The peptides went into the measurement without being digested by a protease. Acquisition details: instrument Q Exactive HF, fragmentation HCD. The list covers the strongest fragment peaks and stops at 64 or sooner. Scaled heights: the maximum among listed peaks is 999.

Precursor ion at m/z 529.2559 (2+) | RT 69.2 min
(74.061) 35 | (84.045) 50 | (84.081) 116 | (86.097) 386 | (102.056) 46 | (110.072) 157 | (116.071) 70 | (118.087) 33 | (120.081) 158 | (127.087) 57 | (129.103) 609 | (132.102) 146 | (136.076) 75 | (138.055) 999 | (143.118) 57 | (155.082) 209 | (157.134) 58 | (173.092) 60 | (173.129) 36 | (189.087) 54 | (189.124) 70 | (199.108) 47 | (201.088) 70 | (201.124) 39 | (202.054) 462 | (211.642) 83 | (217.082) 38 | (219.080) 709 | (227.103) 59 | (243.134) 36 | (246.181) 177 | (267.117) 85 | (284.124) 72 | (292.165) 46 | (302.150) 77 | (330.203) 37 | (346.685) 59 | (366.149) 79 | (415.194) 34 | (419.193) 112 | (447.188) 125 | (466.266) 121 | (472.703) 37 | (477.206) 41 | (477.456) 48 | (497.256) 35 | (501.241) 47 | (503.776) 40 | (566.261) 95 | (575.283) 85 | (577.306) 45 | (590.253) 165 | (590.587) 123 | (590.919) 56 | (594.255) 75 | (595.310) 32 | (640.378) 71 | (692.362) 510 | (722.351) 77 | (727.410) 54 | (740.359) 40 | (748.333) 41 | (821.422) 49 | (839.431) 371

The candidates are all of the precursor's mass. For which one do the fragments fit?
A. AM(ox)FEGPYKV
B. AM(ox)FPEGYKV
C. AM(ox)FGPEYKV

Answer: B (AM(ox)FPEGYKV). b and y ions matched: 7 for A, 9 for B and 7 for C.

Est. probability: 99%
Ion assignments: immonium E-18 84.045 | immonium K-17 84.081 | immonium E 102.056 | y1 118.087 | immonium F 120.081 | immonium Y 136.076 | b2-64 155.082 | b2 219.080 | y2 246.181 | internal-PEG 284.124 | b3-64 302.150 | y6^2 346.685 | b3 366.149 | internal-PEGY 447.188 | y4 466.266 | prec-64^2 497.256 | internal-PEGYK 575.283 | y5 595.310 | y6 692.362 | b7-64 748.333 | y7-18 821.422 | y7 839.431